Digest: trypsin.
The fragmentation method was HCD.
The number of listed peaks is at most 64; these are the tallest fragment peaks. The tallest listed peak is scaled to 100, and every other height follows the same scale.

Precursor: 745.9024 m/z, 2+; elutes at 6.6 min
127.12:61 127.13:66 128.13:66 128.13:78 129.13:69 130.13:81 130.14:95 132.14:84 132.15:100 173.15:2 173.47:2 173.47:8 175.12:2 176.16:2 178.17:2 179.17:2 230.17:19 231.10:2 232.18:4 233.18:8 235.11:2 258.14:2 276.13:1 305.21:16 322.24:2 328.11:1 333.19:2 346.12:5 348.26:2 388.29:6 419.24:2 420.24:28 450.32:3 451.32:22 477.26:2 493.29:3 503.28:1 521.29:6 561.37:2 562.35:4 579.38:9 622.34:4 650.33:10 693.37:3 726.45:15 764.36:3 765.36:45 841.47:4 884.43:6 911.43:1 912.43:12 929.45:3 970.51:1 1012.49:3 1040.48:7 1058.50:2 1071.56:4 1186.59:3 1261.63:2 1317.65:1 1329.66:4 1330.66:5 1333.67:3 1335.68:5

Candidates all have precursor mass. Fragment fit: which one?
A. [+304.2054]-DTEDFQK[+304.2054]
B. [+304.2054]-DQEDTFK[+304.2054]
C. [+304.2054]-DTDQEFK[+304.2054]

(A)

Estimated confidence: confident, 99%
Matched peaks: y1+ +K[+304.2054] = 451.32; y2+ +Q = 579.38; y3+ +F = 726.45; y4+ +D = 841.47; y5+ +E = 970.51; y6+ +T = 1071.56; b1+ +[+304.2054]-D = 420.24; b2+ +T = 521.29; b3+ +E = 650.33; b4+ +D = 765.36; b5+ +F = 912.43; b6+ +Q = 1040.48; y2-H2O+ = 561.37; y2-NH3+ = 562.35; b2-H2O+ = 503.28; a2+ = 493.29; a3+ = 622.34; a5+ = 884.43; a6+ = 1012.49; whole tag = 305.21